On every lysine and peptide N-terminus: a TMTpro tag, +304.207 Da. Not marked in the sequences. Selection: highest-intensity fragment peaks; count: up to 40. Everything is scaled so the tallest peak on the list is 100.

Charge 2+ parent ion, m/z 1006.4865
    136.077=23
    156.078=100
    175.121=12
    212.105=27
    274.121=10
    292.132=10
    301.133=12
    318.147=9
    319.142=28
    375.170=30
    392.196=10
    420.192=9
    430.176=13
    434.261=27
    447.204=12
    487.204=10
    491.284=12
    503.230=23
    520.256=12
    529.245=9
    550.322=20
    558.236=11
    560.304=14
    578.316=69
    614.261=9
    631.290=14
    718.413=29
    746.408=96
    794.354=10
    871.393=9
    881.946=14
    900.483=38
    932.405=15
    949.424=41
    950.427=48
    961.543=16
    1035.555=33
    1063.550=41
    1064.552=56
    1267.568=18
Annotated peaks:
- Imm-Y, 136.077
- y1, 156.078
- internal PN, 212.105
- internal YQ, 292.132
- y2-H2O, 301.133
- internal PGY, 318.147
- y2, 319.142
- internal YPN, 375.170
- internal YQQ, 420.192
- y3-NH3, 430.176
- b1, 434.261
- y3, 447.204
- b2, 491.284
- internal PNYQ, 503.230
- internal PGYPN, 529.245
- a3, 550.322
- y4-NH3, 558.236
- b3-H2O, 560.304
- b3, 578.316
- internal PNYQQ, 631.290
- a5, 718.413
- b5, 746.408
- internal PNYQQY, 794.354
- b7, 900.483
- y7-NH3, 932.405
- y7, 949.424
- y7 iso1, 950.427
- a8, 1035.555
- b8, 1063.550
Rank 1: EGSPAPGYPNYQQYH (confidence 0.99)
Formula: C85[13C]7H127N21[15N]2O28; Matched intensity: 82%; Cleavages seen: 9 of 14; Observed mass: 2010.958 Da; Order taken from the database: P4-A5, P6-G7, P9-Q12

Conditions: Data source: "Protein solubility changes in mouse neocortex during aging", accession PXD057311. Source organism: Mus musculus. Neocortex tissue fractions run on short gels, in-gel trypsin digestion, TMT 18-plex labelling, pooling, basic pH reverse phase fractionation, nano C18 LC-MS/MS (90 min gradient) in data-dependent HCD mode on an Orbitrap. Recorded for this sample: run type: fraction series; material: neocortex; fraction: basic pH fraction 42. The sample was digested using trypsin. Instrument = Orbitrap Exploris 480; fragmentation = HCD.